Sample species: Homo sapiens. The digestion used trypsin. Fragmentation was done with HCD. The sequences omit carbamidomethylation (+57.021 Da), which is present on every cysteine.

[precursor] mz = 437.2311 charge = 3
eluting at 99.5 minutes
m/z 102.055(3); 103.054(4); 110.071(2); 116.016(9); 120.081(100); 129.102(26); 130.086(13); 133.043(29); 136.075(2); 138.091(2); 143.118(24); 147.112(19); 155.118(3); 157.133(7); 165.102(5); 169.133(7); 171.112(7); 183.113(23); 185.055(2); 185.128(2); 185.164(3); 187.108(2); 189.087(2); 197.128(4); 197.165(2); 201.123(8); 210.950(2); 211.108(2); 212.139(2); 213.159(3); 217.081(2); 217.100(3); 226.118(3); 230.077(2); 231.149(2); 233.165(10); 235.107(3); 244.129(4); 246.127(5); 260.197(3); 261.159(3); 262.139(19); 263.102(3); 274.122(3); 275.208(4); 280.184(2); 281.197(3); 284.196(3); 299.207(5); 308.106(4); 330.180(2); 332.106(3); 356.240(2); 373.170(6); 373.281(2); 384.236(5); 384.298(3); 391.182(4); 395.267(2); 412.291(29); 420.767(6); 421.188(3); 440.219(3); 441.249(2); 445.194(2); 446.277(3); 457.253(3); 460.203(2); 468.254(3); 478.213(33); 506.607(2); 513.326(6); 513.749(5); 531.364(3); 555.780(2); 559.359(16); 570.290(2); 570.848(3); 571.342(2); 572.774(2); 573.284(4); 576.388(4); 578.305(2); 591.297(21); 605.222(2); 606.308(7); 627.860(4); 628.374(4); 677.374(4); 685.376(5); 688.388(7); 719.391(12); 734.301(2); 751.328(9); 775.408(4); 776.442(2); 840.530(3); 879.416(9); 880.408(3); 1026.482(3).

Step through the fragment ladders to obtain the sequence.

From precursor m/z 437.2311 and charge 3+, the neutral mass comes to 1308.671 Da.

y series (read from the C-terminus; start 19.018, water plus a proton):
y1 147.112: +128.094 = K
y2 262.139: +115.027 = D
y3 391.182: +129.043 = E
y4 478.213: +87.031 = S
y5 591.297: +113.084 = L/I
y6 751.328: +160.031 = C(+57.02)
Step from the last y ion to MH+: 558.35 = a gap (residues unknown)

b ions, from the N-terminus, starting at a proton (1.007):
b(n) 299.207: +298.200 = a gap (residues unknown)
b(n) 412.291: +113.084 = L/I
b(n) 559.359: +147.068 = F
b(n) 719.391: +160.032 = C(+57.02)

Reading, N- to C-terminus: [gap 298.200]LFCLSEDK (unresolved stretches are given as masses). L = Leu or Ile.

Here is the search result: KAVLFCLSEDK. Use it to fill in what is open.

KAV weighs 298.200, for the gap of 298.200.
Whole peptide: calculated 1308.675 Da, measured 1308.671.

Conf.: 0.99
Fragment annotation: imm(E) = 102.055, imm(F) = 120.081, y_1-H2O+ = 129.102, y_1-NH3+ = 130.086, imm(C(cam)) = 133.043, int(AV-CO) = 143.118, y_1+ = 147.112, int(AV) = 171.112, b_2-NH3+ = 183.113, int(VL-CO) = 185.164, int(SE-CO) = 189.087, int(LS) = 201.123, int(VL) = 213.159, int(SE) = 217.081, int(LF-CO) = 233.165, y_2-H2O+ = 244.129, int(CL-CO) = 246.127, int(LF) = 261.159, y_2+ = 262.139, int(CL) = 274.122, b_5++ = 280.184, b_3-H2O+ = 281.197, int(AVL) = 284.196, b_3+ = 299.207, int(FC) = 308.106, int(SED) = 332.106, y_3-H2O+ = 373.170, a_4+ = 384.298, y_3+ = 391.182, b_4-NH3+ = 395.267, b_4+ = 412.291, int(LFC) = 421.188, int(LSED) = 445.194, y_4-H2O+ = 460.203, y_4+ = 478.213, a_5+ = 531.364, y_9++ = 555.780, b_5+ = 559.359, y_5-H2O+ = 573.284, y_5+ = 591.297, b_6+ = 719.391, y_6-NH3+ = 734.301, y_6+ = 751.328